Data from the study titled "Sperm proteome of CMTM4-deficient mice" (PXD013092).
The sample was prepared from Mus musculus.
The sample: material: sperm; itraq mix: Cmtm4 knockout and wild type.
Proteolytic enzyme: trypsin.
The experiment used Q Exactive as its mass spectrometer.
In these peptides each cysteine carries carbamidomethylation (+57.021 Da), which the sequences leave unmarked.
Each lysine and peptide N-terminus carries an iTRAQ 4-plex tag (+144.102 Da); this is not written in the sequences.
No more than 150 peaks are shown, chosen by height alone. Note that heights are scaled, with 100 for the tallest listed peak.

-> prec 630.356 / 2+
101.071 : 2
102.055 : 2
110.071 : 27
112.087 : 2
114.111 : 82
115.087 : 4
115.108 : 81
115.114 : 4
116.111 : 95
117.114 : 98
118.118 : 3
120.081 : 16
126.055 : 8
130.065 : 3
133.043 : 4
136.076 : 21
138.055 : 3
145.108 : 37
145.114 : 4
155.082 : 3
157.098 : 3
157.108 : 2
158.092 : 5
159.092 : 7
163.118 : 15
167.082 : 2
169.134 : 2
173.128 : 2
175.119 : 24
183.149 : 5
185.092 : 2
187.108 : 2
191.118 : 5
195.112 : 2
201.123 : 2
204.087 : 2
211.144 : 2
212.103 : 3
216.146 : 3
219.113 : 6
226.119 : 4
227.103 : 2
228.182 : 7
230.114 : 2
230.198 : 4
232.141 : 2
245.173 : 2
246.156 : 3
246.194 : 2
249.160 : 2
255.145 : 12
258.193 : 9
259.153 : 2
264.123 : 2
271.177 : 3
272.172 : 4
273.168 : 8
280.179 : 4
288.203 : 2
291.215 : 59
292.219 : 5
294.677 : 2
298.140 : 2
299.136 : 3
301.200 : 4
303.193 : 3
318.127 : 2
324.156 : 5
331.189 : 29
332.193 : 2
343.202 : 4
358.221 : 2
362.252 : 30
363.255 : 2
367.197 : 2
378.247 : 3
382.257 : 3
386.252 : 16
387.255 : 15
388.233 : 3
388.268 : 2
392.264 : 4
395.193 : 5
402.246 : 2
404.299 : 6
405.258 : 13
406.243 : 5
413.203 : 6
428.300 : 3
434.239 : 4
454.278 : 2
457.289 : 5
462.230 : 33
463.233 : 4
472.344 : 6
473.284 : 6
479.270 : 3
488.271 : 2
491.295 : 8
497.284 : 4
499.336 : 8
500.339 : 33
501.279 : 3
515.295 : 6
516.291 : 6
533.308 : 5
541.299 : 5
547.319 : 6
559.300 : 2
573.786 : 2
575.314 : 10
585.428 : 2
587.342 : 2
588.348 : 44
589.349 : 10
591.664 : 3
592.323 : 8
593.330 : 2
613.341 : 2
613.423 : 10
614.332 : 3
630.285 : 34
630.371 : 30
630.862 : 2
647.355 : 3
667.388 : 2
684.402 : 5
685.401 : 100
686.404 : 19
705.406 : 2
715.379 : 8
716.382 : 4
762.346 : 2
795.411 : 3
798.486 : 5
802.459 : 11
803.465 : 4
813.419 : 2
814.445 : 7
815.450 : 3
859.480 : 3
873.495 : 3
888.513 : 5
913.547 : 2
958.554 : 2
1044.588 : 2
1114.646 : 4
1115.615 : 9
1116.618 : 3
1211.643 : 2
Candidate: WMIPPEAK [99%]
Mods: only the fixed ones | Chemical formula: C54[13C]6H94N12[15N]2O13S | Theoretical neutral mass: 1258.6988 Da | Share of listed intensity explained: 56% | Measured neutral mass: 1258.697 Da | Residues the ladder does not order: none
Peak annotations: y1 (291.215); y2 (362.252); y3 (491.295); y4 (588.348); y4 2+ (294.677); y5 (685.401); y5 2+ (343.202); y6 (798.486); b1 (331.189); b2 (462.230); b3 (575.314); y3-H2O (473.284); y5-H2O (667.388); a1 (303.193); a2 (434.239); a3 (547.319); int. PEA (298.140); int. PPE (324.156); int. PPEA (395.193); imm(E) (102.055); imm(W) (159.092); whole tag (145.108); tag reporter (114.111); tag reporter (115.108); tag reporter (115.114); tag reporter (116.111); tag reporter (117.114); tag reporter 13C (118.118); y1 13C (292.219); b1 13C (332.193); y2 13C (363.255); b2 13C (463.233); y4 13C (589.349); y5 13C (686.404)